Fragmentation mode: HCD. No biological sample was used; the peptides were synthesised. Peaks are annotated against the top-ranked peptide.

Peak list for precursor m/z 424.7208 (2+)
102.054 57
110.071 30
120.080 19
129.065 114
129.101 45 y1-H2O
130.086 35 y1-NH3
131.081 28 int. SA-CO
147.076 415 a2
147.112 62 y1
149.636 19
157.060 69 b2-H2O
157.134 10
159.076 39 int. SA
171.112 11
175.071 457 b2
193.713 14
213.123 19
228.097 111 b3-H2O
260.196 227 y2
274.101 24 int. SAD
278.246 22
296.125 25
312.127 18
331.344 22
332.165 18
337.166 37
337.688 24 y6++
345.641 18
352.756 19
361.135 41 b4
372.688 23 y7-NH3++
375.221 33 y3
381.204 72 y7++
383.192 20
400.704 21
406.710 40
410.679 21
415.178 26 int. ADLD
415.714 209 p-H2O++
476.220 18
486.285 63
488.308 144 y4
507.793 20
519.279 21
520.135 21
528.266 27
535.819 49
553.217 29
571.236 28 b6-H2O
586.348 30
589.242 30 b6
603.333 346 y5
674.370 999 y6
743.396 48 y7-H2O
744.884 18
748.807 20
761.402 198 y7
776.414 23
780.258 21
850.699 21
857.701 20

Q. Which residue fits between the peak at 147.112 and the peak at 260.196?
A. The peaks are 113.084 apart, matching leucine or isoleucine (L/I) with residue mass 113.084.

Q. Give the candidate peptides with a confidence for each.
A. SSADLDLK
Conf.: confident

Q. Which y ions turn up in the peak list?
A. y1, y2, y3, y4, y5, y6 and y7.

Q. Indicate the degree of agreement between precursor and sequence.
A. -2.0 ppm, based on a calculated m/z of 424.7216.